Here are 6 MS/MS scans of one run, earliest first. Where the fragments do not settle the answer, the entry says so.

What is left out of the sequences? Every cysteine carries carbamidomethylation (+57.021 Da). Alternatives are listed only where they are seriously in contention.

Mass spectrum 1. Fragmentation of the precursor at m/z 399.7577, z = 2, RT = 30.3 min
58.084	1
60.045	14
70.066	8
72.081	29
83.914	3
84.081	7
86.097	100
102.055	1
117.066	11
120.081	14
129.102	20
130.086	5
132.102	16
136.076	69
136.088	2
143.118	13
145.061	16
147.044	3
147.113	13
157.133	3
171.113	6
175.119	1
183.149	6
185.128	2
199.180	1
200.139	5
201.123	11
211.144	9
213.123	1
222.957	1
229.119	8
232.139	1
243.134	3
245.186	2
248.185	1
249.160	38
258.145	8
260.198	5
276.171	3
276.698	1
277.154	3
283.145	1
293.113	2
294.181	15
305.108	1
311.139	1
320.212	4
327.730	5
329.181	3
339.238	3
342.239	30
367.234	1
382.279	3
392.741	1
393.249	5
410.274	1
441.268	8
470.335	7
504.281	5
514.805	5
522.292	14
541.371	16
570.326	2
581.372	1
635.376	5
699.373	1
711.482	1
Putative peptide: SGLAKPLL
Match confidence: 0.99
Molecular formula: C37H67N9O10
Theoretical neutral mass: 797.5011 Da
Fragment annotation: 60.045 (a1), 70.066 (imm. P), 84.081 (imm. K-NH3), 86.097 (imm. L/I), 117.066 (a2), 132.102 (y1), 145.061 (b2), 245.186 (y2), 258.145 (b3), 327.730 (y6 2+), 329.181 (b4), 339.238 (int. KPL), 342.239 (y3), 410.274 (int. LAKP), 470.335 (y4), 541.371 (y5), 711.482 (y7)

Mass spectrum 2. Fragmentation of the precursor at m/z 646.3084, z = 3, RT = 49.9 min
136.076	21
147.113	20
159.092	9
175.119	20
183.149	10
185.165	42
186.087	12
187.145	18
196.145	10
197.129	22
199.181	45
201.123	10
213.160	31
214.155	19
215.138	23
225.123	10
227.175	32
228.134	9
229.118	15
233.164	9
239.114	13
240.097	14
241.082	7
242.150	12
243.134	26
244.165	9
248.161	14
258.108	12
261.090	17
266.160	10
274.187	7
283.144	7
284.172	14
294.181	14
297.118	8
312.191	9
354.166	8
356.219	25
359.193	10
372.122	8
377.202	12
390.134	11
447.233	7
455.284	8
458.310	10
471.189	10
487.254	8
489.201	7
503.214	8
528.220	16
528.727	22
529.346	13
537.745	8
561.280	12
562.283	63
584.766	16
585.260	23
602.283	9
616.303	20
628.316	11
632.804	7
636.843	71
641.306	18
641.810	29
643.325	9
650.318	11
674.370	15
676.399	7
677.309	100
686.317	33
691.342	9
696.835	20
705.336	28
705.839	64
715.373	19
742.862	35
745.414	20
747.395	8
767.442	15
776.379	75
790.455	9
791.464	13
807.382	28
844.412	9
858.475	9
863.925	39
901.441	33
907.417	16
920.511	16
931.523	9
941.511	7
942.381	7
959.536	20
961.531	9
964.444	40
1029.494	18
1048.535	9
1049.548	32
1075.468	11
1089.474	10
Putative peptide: LLEMEVEQGMVDGQETK with an M+1 precursor
Match confidence: 0.99
Molecular formula: C80H134N20O31S2
Theoretical neutral mass: 1934.8965 Da
Fragment annotation: 147.113 (y1), 199.181 (a2), 227.175 (b2), 248.161 (y2), 356.219 (b3), 359.193 (y3-H2O), 372.122 (int. EME-H2O), 377.202 (y3), 390.134 (int. EME), 487.254 (b4), 489.201 (int. EMEV), 503.214 (int. LEME), 537.745 (y10-H2O 2+), 562.283 (y5), 616.303 (b5), 677.309 (y6), 715.373 (b6), 776.379 (y7), 844.412 (b7), 907.417 (y8), 964.444 (y9), 1029.494 (b9), 1075.468 (y10-NH3)

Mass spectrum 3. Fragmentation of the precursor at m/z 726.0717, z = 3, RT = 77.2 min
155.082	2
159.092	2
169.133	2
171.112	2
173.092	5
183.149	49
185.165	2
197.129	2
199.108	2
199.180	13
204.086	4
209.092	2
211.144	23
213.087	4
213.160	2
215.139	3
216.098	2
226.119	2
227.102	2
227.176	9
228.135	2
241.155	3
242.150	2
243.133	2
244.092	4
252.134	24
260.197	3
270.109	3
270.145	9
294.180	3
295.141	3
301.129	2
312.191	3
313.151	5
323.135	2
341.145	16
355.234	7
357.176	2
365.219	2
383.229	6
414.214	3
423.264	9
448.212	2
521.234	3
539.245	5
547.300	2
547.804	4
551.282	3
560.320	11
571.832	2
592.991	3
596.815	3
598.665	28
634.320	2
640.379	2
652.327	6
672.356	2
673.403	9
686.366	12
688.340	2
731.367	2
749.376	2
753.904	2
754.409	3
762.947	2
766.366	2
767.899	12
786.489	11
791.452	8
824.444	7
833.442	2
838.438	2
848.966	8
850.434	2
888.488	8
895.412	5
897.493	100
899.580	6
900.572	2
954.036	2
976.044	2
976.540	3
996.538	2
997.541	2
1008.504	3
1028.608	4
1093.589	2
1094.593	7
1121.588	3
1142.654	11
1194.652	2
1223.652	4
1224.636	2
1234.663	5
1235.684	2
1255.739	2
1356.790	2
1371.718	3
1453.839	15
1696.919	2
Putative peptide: ATPLPN[Deamidated]GAPTINEILLHYLK
Match confidence: 0.99
Molecular formula: C101H162N24O29
Theoretical neutral mass: 2175.1940 Da
Fragment annotation: 155.082 (b2-H2O), 171.112 (int. TP-CO), 173.092 (b2), 183.149 (int. PL-CO), 197.129 (int. TI-H2O), 199.108 (int. TP), 199.180 (int. IL-CO), 211.144 (int. PL), 213.087 (int. PN[Deamidated]), 215.139 (int. TI), 216.098 (int. NE-CO), 226.119 (int. GAP), 227.176 (int. IL), 228.135 (int. IN), 242.150 (a3), 243.133 (int. EI), 244.092 (int. NE), 252.134 (b3-H2O), 260.197 (y2), 270.109 (int. PN[Deamidated]G), 270.145 (b3), 294.180 (int. TPL-H2O), 301.129 (int. HY), 312.191 (int. TPL), 341.145 (int. PN[Deamidated]GA), 355.234 (a4), 357.176 (int. INE), 365.219 (b4-H2O), 383.229 (b4), 414.214 (int. LHY), 423.264 (y3), 539.245 (int. PN[Deamidated]GAPT), 551.282 (int. PLPN[Deamidated]GA), 560.320 (y4), 571.832 (y9 2+), 634.320 (b7-H2O), 652.327 (b7), 673.403 (y5), 762.947 (y13 2+), 786.489 (y6), 791.452 (y14 2+), 848.966 (y15 2+), 888.488 (y16-H2O 2+), 897.493 (y16 2+), 899.580 (y7), 954.036 (y17 2+), 1028.608 (y8), 1142.654 (y9), 1255.739 (y10), 1356.790 (y11), 1453.839 (y12), 1696.919 (y15)

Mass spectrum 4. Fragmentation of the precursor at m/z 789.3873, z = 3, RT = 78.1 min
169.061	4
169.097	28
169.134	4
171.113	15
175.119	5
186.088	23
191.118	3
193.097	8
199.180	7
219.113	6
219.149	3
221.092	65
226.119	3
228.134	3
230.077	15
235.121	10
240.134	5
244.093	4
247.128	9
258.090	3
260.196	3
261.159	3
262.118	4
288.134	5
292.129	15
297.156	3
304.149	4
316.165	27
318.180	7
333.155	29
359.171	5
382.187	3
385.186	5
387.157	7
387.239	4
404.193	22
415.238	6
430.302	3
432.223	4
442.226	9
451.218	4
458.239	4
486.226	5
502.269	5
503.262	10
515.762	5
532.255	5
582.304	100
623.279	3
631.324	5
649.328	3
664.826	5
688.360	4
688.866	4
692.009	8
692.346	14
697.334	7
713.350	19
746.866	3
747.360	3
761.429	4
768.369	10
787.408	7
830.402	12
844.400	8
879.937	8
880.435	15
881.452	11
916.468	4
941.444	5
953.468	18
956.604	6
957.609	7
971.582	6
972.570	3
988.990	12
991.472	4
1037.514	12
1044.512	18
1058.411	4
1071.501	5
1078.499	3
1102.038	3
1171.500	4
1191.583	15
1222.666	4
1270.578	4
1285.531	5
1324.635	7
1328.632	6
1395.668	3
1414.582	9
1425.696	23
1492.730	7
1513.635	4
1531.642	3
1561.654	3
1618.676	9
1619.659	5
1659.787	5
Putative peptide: YGAPAFVSFPHFYLADPFYR with an M+1 precursor
Match confidence: 0.99
Molecular formula: C119H153N25O27
Theoretical neutral mass: 2364.1368 Da
Fragment annotation: 169.097 (int. AP), 175.119 (y1), 191.118 (int. AF-CO), 193.097 (a2), 219.113 (int. AF), 221.092 (b2), 226.119 (int. GAP), 235.121 (int. PH), 240.134 (int. APA), 292.129 (b3), 297.156 (int. GAPA), 316.165 (int. PAF), 318.180 (int. AFV), 382.187 (int. FPH), 432.223 (y7-H2O 2+), 502.269 (int. PAFVS), 582.304 (y4), 664.826 (y10 2+), 692.009 (y17 3+), 692.346 (y17 3+ 13C), 697.334 (y5), 713.350 (y11 2+), 768.369 (y6), 830.402 (y13 2+), 879.937 (y14 2+), 880.435 (y14 2+ 13C), 881.452 (y7), 953.468 (y15 2+), 988.990 (y16 2+), 1037.514 (b10), 1044.512 (y8), 1191.583 (y9), 1328.632 (y10), 1425.696 (y11), 1659.787 (y13)

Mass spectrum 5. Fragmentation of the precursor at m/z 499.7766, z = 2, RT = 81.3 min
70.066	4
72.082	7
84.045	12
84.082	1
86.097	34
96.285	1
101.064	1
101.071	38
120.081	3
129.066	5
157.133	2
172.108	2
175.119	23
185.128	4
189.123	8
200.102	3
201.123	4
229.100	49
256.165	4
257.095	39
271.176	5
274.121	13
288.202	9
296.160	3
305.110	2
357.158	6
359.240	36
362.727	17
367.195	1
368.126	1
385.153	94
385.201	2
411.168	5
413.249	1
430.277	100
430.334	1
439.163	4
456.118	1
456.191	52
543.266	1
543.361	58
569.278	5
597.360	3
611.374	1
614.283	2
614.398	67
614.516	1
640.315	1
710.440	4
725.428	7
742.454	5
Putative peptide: CLQ[Ammonia-loss]ALAALR
Match confidence: 0.60
Fragment annotation: 86.097 (imm. L/I), 157.133 (int. AL-CO), 175.119 (y1), 185.128 (int. AL), 256.165 (int. ALA), 271.176 (y2-NH3), 274.121 (b2), 288.202 (y2), 296.160 (int. LQ[Ammonia-loss]A), 357.158 (a3), 359.240 (y3), 367.195 (int. Q[Ammonia-loss]ALA), 368.126 (b3-NH3), 385.153 (b3), 413.249 (y4-NH3), 430.277 (y4), 439.163 (b4-NH3), 456.191 (b4), 543.361 (y5), 569.278 (b5), 614.398 (y6), 640.315 (b6), 725.428 (y7)

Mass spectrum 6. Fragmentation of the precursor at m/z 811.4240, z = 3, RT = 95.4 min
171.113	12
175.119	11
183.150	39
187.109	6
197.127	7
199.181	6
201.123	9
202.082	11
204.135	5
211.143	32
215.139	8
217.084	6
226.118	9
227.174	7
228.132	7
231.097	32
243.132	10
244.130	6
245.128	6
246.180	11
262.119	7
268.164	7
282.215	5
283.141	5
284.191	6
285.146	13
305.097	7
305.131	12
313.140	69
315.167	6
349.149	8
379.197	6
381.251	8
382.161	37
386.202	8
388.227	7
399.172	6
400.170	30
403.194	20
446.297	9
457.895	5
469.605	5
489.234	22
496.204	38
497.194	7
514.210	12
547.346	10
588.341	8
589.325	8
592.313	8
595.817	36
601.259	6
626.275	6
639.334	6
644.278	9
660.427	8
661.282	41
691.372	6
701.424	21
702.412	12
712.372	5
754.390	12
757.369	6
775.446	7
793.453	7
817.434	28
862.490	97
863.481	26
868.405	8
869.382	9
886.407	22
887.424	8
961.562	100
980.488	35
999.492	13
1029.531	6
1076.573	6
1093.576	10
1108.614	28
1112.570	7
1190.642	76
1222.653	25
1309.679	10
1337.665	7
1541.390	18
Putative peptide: TDNEAILELLEPLYDLETALR with an M+1 precursor
Match confidence: 0.99
Molecular formula: C108H175N25O38
Theoretical neutral mass: 2430.2530 Da
Fragment annotation: 175.119 (y1), 217.084 (b2), 489.234 (int. PLYD), 589.325 (y5), 595.817 (y10 2+), 626.275 (b6-H2O), 644.278 (b6), 702.412 (y6), 757.369 (b7), 817.434 (y7), 868.405 (b8-H2O), 869.382 (b8-NH3), 886.407 (b8), 980.488 (y8), 999.492 (b9), 1076.573 (y9-NH3), 1093.576 (y9), 1112.570 (b10), 1190.642 (y10)

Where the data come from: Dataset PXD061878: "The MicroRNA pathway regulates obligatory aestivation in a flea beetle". The specimen is from Psylliodes chrysocephalus. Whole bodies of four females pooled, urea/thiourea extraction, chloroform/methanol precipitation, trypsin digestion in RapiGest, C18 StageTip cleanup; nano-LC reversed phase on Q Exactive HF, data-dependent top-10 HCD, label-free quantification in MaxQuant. Conditions of this sample: material: whole body, adult females (pool of 4). Digested with trypsin. Ion dissociation was performed by HCD.